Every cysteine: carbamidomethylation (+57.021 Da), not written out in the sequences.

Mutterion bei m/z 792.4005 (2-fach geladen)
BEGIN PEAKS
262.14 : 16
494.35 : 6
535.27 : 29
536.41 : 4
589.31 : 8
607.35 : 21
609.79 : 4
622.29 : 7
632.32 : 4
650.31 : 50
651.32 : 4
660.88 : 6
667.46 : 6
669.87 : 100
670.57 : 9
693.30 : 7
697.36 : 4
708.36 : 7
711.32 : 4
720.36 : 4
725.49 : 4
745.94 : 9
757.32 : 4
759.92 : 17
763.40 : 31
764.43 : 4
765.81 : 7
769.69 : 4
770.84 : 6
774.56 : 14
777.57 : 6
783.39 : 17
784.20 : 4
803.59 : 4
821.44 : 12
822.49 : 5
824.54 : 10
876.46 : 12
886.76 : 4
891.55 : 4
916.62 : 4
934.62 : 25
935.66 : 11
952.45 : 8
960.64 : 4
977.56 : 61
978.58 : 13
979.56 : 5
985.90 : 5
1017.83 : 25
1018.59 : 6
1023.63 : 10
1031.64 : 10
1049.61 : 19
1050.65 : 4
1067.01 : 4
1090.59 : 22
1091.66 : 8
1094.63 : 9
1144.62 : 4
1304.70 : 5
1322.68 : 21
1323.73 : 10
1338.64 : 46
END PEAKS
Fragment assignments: [(262.14, "y2"), (535.27, "y5"), (650.31, "y6"), (763.40, "y7"), (876.46, "y8"), (977.56, "y9"), (1090.59, "y10"), (609.79, "y11^2"), (667.46, "y12^2"), (494.35, "b4"), (607.35, "b5"), (708.36, "b6"), (821.44, "b7"), (934.62, "b8"), (1049.61, "b9"), (1322.68, "b12"), (632.32, "y6-18"), (589.31, "b5-18"), (803.59, "b7-18"), (916.62, "b8-18"), (1031.64, "b9-18"), (1304.70, "b12-18"), (783.39, "precursor-18^2"), (536.41, "y5 iso1"), (651.32, "y6 iso1"), (764.43, "y7 iso1"), (822.49, "b7 iso1"), (935.66, "b8 iso1"), (978.58, "y9 iso1"), (1050.65, "b9 iso1"), (1091.66, "y10 iso1"), (1323.73, "b12 iso1")]
Suggested sequence: YSDKITLLN[+0.9840]GTDSR (confidence 0.99)
Molecular formula: C67H110N18O26
Calculated monoisotopic mass: 1582.7839 Da
Backbone bonds with an ion: 9 of 13
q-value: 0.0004
Protein: Uncharacterized hydrolase SAV2581 (SAV2581, Q99R57)
Position in protein: 218-231
Taxon: Staphylococcus aureus
Neutral mass: 1582.786 Da
Order not fixed by the main ion series: Y1-S2, G10-D12, S13-R14

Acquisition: Sample source (organism): Staphylococcus aureus subsp. aureus str. Newman. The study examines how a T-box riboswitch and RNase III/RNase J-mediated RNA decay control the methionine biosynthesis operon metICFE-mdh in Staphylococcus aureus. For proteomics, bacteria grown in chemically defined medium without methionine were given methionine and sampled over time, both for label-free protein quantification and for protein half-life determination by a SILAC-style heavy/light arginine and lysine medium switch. Experimental condition: strain: Newman; material: cells; medium: chemically defined medium without methionine; treatment: methionine addition after methionine deprivation; dose: 10 mM methionine; time: 60 min after methionine addition; method: Orbitrap Elite, label-free. The digestion used trypsin. Ion dissociation was performed by CID. MS2 resolution: low (0.5 m/z tolerance).